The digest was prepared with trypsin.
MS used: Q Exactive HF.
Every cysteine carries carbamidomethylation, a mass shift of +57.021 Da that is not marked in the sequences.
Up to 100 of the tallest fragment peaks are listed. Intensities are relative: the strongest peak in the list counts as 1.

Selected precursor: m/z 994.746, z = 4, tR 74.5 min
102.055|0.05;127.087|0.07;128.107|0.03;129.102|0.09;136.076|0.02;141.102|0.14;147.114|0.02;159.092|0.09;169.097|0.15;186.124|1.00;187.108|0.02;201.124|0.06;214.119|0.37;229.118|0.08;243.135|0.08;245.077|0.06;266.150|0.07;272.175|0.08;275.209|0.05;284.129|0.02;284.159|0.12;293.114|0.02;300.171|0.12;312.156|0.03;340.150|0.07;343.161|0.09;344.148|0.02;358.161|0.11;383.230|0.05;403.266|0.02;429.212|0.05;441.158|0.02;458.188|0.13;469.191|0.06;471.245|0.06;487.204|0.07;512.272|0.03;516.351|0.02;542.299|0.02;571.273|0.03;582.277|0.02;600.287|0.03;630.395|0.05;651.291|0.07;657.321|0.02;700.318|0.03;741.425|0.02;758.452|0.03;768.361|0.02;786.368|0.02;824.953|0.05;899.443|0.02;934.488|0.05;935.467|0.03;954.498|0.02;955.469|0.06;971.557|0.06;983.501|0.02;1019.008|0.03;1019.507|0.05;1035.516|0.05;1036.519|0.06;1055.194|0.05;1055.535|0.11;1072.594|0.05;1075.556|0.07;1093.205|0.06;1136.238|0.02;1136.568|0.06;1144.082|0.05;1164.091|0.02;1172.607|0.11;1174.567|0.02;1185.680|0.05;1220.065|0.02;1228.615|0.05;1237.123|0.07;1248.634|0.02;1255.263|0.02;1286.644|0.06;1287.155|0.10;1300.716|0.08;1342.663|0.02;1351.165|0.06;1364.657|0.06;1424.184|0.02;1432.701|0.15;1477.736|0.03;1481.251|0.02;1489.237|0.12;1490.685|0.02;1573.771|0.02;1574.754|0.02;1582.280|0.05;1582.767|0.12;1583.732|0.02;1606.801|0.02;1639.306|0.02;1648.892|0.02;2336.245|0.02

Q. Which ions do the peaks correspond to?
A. 102.055 [E immonium], 129.102 [y(1)-H2O], 136.076 [Y immonium], 147.114 [y(1)], 159.092 [W immonium], 186.124 [a(2)], 201.124 [int. VE-CO], 214.119 [b(2)], 229.118 [int. VE], 243.135 [int. IE], 245.077 [int. ED], 272.175 [int. LW-CO], 275.209 [y(2)], 293.114 [int. YE], 300.171 [int. LW], 340.150 [int. EDI-H2O], 343.161 [b(3)], 344.148 [int. VED], 358.161 [int. EDI], 403.266 [y(3)], 429.212 [int. ELW], 441.158 [b(4)-NH3], 458.188 [b(4)], 471.245 [int. DIEL], 487.204 [int. EDIE], 516.351 [y(4)], 542.299 [int. IELW], 571.273 [b(5)], 630.395 [y(5)], 700.318 [b(6)], 741.425 [y(6)-NH3], 758.452 [y(6)], 824.953 [y(14)++], 955.469 [y(25)+++], 971.557 [y(8)], 983.501 [y(17)++], 1019.008 [y(18)++], 1019.507 [y(18)++ iso1], 1055.194 [y(27)+++], 1055.535 [y(27)+++ iso1], 1072.594 [y(9)], 1075.556 [y(19)++], 1144.082 [y(20)++], 1164.091 [y(21)-NH3++], 1172.607 [y(21)++], 1185.680 [y(10)], 1228.615 [y(22)-NH3++], 1237.123 [y(22)++], 1286.644 [y(23)++], 1287.155 [y(23)++ iso1], 1300.716 [y(11)], 1342.663 [y(24)-NH3++], 1351.165 [y(24)++], 1424.184 [y(25)-NH3++], 1432.701 [y(25)++], 1489.237 [y(26)++], 1573.771 [y(27)-NH3++], 1582.280 [y(27)++], 1648.892 [y(14)]

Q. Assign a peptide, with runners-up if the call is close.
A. NVEDIELWLYEVEGHLASDDYGKDLTNVQNLQKK
Estimated confidence: 99%

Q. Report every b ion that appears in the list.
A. b2, b3, b4, b5 and b6.

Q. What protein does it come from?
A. Spectrin alpha chain, non-erythrocytic 1 (SPTAN1, Q13813), residues 686 to 719.

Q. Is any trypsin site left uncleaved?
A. Missed cleavage count: 2; located after K23 and K33.

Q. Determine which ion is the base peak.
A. mz=186.124; ion=a(2); description=the first 2 residues (NV), charge 1+, minus CO